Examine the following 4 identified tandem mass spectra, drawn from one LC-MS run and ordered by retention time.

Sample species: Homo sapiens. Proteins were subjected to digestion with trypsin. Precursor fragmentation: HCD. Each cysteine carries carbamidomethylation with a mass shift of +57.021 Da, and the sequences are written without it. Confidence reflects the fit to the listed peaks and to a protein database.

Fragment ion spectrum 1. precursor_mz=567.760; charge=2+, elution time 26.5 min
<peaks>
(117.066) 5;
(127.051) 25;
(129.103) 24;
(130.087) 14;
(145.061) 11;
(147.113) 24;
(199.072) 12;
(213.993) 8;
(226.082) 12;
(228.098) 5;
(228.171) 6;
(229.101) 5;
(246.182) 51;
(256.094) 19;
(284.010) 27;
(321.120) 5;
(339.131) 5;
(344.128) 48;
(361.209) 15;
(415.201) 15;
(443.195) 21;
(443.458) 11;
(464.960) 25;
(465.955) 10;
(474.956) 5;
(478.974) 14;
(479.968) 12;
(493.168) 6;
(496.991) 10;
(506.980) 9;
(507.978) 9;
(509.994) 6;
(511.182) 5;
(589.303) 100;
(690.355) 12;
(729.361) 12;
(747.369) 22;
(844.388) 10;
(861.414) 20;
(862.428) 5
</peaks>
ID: GSENGTPMDVK (almost certain, 99%)
Calculated mass: 1133.5023 Da; Matched intensity: 67%; Residues whose order the peaks leave open: G1-S2, P7-M8
Peak labels: a2 117.066 | b2-18 127.051 | y1-18 129.103 | y1-17 130.087 | b2 145.061 | y1 147.113 | y2-18 228.171 | PM internal 229.101 | y2 246.182 | b3-18 256.094 | PMD internal 344.128 | y3 361.209 | PMDV internal 443.195 | y5 589.303 | y6 690.355 | y7-18 729.361 | y7 747.369 | y8-17 844.388 | y8 861.414

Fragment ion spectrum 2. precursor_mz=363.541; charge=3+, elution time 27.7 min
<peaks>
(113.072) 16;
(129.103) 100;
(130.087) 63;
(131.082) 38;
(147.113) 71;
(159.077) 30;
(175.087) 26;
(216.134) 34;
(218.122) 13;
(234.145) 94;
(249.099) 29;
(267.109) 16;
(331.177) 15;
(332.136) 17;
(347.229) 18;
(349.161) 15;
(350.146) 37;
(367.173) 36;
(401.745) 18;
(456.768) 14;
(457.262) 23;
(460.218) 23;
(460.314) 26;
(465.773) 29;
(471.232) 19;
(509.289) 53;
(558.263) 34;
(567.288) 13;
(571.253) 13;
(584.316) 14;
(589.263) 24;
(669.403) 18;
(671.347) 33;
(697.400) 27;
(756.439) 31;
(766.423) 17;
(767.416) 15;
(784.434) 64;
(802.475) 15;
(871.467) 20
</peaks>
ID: ASQARDLLSK (almost certain, 99%)
Calculated mass: 1087.5986 Da; Matched intensity: 53%; Residues whose order the peaks leave open: A4-D6
Peak labels: y1-18 129.103 | y1-17 130.087 | a2 131.082 | y1 147.113 | b2 159.077 | y2-18 216.134 | y2 234.145 | y3 347.229 | y7^2+ 401.745 | y8-18^2+ 456.768 | y8-17^2+ 457.262 | y4 460.314 | y8^2+ 465.773 | QARD internal 471.232 | y9^2+ 509.289 | y7 802.475

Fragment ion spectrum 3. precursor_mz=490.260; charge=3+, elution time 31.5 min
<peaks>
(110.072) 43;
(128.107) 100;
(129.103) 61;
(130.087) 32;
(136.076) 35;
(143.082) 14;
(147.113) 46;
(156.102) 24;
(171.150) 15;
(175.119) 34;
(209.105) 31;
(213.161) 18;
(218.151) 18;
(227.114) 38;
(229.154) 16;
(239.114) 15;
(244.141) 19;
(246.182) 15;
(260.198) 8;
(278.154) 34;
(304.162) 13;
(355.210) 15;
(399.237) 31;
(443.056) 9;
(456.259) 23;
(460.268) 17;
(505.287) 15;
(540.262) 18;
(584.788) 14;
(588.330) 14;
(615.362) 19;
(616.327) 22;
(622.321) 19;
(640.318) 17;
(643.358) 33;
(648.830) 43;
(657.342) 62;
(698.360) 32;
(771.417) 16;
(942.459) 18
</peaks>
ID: [+42.0106]-LSRPFQNQTHAK (almost certain, 99%)
Calculated mass: 1467.7583 Da; Matched intensity: 62%; Residues whose order the peaks leave open: S2-R3, P4-F5, N7-Q8
Peak labels: Imm-H 110.072 | a1 128.107 | y1-18 129.103 | y1-17 130.087 | y1 147.113 | b1 156.102 | HA internal 209.105 | y2 218.151 | TH internal 239.114 | SR internal 244.141 | y3 355.210 | b3 399.237 | y4 456.259 | a5 615.362 | b5 643.358 | y11-17^2+ 648.830 | y11^2+ 657.342 | y6 698.360 | b6 771.417

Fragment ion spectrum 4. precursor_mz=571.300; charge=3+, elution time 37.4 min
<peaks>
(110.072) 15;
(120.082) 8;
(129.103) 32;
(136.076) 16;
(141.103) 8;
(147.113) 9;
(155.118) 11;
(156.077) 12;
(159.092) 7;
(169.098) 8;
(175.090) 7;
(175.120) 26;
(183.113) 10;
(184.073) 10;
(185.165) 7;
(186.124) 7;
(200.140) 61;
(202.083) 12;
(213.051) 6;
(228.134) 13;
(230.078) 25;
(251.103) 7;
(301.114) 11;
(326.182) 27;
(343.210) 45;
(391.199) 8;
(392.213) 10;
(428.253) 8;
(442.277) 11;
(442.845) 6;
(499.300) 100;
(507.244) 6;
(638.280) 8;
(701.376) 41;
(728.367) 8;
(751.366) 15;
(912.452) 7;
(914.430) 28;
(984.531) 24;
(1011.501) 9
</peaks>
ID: NDAGEKLPSVMAGVPAR (almost certain, 99%)
Calculated mass: 1710.8723 Da; Matched intensity: 57%; Residues whose order the peaks leave open: N1-D2, G4-L7, P8-S9, M11-A12, P15-A16
Peak labels: PA-28 internal 141.103 | PA internal 169.098 | y1 175.120 | a2 202.083 | b2-17 213.051 | AGV internal 228.134 | b2 230.078 | b3 301.114 | y3-17 326.182 | y3 343.210 | y8-17^2+ 392.213 | GEKL internal 428.253 | y4 442.277 | y5 499.300 | y7 701.376 | b7 728.367 | b9 912.452 | y10 984.531